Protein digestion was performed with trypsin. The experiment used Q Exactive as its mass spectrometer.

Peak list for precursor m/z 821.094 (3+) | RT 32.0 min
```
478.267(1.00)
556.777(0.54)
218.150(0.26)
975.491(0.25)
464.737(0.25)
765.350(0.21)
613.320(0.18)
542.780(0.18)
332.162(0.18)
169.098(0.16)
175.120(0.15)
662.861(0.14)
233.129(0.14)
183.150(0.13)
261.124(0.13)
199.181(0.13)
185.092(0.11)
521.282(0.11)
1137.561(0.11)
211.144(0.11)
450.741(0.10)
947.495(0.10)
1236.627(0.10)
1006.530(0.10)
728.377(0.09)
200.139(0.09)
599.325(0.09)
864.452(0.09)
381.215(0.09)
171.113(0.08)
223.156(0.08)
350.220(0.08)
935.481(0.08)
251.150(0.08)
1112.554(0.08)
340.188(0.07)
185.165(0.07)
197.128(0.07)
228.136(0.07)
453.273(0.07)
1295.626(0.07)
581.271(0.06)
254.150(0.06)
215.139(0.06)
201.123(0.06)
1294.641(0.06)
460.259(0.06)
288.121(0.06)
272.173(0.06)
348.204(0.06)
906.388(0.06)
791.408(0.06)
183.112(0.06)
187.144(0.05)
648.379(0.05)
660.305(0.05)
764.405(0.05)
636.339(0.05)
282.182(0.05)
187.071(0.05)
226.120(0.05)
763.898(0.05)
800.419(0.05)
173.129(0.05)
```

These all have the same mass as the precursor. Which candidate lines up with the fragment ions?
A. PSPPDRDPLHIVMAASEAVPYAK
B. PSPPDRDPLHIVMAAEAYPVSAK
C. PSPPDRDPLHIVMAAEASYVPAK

(A)

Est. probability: 99%
Marked peaks: 171.113 = internal-AV; 183.150 = internal-PL-CO; 185.092 = b2; 197.128 = internal-VP; 200.139 = y2-H2O; 201.123 = y2-NH3; 211.144 = internal-PL; 218.150 = y2; 223.156 = internal-LH-CO; 233.129 = internal-PY-CO; 251.150 = internal-LH; 254.150 = a3; 261.124 = internal-PY; 288.121 = internal-ASE; 332.162 = internal-PYA; 348.204 = internal-PLH; 350.220 = internal-HIV; 381.215 = y3; 460.259 = y4-H2O; 478.267 = y4; 556.777 = b10^2+; 581.271 = internal-PPDRD; 613.320 = b11^2+; 648.379 = y6; 662.861 = b12^2+; 728.377 = b13^2+; 763.898 = b14^2+; 764.405 = b14^2+ isotope; 765.350 = b7; 800.419 = y15^2+; 864.452 = y8; 935.481 = y9; 947.495 = a9; 975.491 = b9; 1006.530 = y10; 1112.554 = b10; 1137.561 = y11; 1236.627 = y12